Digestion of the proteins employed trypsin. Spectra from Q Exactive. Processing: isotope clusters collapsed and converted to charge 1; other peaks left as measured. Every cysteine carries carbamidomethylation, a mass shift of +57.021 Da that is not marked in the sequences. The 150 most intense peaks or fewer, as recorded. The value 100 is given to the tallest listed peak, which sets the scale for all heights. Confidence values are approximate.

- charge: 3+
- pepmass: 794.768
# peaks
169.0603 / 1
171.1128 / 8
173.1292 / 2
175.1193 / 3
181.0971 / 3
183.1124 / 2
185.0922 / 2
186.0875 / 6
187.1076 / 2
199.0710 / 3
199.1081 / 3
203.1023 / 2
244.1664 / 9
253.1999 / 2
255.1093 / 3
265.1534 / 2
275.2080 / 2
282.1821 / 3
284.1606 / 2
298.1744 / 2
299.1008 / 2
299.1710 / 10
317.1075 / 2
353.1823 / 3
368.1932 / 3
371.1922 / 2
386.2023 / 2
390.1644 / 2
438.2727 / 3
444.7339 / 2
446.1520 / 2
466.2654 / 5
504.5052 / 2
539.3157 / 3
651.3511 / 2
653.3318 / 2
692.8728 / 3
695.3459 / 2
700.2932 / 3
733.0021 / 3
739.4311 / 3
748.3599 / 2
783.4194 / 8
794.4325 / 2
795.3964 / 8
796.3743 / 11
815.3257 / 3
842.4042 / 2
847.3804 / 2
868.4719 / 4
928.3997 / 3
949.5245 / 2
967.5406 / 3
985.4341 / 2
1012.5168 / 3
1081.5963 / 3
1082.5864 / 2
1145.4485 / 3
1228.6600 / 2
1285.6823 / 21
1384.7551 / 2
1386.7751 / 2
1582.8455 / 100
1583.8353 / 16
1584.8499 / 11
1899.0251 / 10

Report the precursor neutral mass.
(m/z − 1.00728) × 3 = 2381.282 Da.

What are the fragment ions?
1582.8455,y14
1285.6823,y11
1583.8353,y14 iso1
1584.8499,y14 iso2
299.1710,b3
783.4194,b8-NH3
171.1128,b2
186.0875,int GQ
868.4719,y7
1081.5963,y9
181.0971,int PT-H2O
739.4311,y6
539.3157,y4
967.5406,y8
199.1081,int PT
692.8728,y12²⁺
438.2727,y3
368.1932,b4-H2O
185.0922,int TT-H2O
386.2023,b4
949.5245,y17²⁺
1384.7551,y12
298.1744,int PTV
1228.6600,y10
187.1076,int SV
203.1023,int TT
275.2080,y2

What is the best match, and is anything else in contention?
LGQSVTTIPTVGFNVETVTYKK
Reliability: 99%

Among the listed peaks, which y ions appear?
y2, y3, y4, y6, y7, y8, y9, y10, y11, y12, y14 and y17.

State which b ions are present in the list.
b2, b3 and b4.